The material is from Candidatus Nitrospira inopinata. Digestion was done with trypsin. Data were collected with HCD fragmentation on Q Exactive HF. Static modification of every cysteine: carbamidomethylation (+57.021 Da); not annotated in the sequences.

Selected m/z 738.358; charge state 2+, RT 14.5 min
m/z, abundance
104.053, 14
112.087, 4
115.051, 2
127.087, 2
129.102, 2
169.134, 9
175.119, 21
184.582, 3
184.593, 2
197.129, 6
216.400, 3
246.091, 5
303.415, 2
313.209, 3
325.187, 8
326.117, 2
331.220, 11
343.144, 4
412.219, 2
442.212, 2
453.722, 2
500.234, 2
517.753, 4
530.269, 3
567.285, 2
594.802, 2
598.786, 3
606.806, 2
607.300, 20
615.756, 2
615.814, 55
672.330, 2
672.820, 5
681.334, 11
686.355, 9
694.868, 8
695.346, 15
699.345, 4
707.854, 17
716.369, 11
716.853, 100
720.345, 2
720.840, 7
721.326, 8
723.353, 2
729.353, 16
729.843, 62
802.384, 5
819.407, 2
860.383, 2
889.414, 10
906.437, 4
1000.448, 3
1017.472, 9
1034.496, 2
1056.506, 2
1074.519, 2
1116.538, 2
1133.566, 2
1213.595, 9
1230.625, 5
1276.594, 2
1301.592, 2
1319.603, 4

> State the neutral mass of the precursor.
1474.701 Da; that is (m/z − 1.00728) times 2.

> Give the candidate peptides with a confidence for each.
(+43.01)-AMPVQSGSQSERR
Confidence: probable
Other possibilities: none found

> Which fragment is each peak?
175.119 [y1], 331.220 [y2], 819.407 [y7], 906.437 [y8], 453.722 [y8^2], 1034.496 [y9], 517.753 [y9^2], 1133.566 [y10], 567.285 [y10^2], 1230.625 [y11], 615.814 [y11^2], 681.334 [y12^2], 115.051 [b1], 246.091 [b2], 343.144 [b3], 442.212 [b4], 1301.592 [b12], 313.209 [y2-H2O], 530.269 [y4-NH3], 802.384 [y7-NH3], 889.414 [y8-NH3], 1017.472 [y9-NH3], 1116.538 [y10-NH3], 1213.595 [y11-NH3], 606.806 [y11-H2O^2], 607.300 [y11-NH3^2], 672.330 [y12-H2O^2], 672.820 [y12-NH3^2], 729.353 [prec-H2O^2], 729.843 [prec-NH3^2], 169.134 [internal PV-CO], 197.129 [internal PV], 325.187 [internal PVQ], 412.219 [internal PVQS], 104.053 [imm M], 112.087 [imm R-NH3]